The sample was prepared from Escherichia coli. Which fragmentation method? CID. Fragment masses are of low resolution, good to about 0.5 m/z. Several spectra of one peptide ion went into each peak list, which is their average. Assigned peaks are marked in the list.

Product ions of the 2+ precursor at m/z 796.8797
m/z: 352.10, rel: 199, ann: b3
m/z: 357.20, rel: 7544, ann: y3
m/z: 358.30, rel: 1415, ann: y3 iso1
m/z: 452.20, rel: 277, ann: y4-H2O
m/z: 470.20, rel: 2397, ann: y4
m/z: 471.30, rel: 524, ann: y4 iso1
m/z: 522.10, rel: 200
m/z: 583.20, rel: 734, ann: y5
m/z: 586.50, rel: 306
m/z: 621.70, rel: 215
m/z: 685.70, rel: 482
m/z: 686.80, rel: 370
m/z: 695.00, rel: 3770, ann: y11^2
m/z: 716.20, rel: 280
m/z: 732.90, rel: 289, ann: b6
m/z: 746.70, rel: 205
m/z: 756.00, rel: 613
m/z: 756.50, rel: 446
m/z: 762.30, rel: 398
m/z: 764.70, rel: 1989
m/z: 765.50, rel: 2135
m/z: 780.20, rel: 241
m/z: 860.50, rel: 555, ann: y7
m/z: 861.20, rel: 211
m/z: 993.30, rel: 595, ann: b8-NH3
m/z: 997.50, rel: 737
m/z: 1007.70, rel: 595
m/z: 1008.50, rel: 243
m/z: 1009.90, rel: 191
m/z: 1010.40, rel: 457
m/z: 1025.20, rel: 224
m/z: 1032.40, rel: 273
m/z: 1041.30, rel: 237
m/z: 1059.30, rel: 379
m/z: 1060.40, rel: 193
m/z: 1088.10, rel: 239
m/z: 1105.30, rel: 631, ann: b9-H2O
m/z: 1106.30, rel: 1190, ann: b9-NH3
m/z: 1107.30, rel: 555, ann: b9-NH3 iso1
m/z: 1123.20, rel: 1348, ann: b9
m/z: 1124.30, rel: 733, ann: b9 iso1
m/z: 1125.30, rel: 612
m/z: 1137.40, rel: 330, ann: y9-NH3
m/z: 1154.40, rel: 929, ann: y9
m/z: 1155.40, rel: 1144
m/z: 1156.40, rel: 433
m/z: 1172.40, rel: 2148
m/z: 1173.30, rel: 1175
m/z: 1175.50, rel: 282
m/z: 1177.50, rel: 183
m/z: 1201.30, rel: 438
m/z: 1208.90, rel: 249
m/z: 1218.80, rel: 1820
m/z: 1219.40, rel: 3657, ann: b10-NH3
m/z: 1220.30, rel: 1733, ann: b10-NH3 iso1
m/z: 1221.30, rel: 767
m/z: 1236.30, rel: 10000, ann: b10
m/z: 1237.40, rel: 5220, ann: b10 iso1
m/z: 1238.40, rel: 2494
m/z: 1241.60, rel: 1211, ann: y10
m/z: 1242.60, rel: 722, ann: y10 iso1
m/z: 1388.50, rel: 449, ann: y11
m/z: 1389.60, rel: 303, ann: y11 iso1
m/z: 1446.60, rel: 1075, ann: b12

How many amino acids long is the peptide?
A total of 13 residues.

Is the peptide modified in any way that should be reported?
Yes; oxidation on M2, oxidation on M5 and oxidation on M6.

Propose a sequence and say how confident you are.
GM[Oxidation]FSM[Oxidation]M[Oxidation]NYLLPLK, probability 99%